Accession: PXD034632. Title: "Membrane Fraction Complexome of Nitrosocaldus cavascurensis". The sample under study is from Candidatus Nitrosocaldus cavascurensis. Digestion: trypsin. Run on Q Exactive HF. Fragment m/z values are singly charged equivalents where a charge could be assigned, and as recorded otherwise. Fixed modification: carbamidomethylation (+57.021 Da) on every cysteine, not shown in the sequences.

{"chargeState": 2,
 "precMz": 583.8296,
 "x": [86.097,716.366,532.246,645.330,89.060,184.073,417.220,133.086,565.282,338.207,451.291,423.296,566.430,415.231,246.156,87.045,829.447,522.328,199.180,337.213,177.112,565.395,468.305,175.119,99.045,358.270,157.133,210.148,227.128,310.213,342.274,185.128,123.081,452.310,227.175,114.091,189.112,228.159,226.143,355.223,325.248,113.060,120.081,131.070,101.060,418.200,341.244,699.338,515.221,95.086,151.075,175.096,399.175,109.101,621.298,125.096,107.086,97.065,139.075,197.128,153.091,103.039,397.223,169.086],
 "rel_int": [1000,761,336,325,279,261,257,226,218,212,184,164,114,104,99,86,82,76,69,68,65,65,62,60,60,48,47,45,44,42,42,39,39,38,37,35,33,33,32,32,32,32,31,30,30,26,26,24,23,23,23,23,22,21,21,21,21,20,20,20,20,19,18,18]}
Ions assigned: {"86.10": "imm(L/I)", "157.13": "internal IA-CO", "175.12": "y1", "185.13": "internal IA", "197.13": "a2", "199.18": "internal LL-CO", "227.18": "internal LL", "246.16": "y2", "310.21": "a3", "338.21": "b3", "415.23": "y8(2+)", "417.22": "y4", "423.30": "a4", "451.29": "b4", "515.22": "y5-NH3", "522.33": "b5", "532.25": "y5", "645.33": "y6", "699.34": "y7-NH3", "716.37": "y7", "829.45": "y8"}
Assignment: [-17.0265]-QLLIAIDGNAR (very high)
PTMs: cyclisation to pyroglutamate on the N-terminus | Precursor mass error: -0.7 ppm | Intensity explained: 62% | Bond coverage: 7 of 10 | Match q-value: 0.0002 | Protein's organism: Candidatus Nitrosocaldus | Order not shown by the fragments: Q1-L3, G8-N9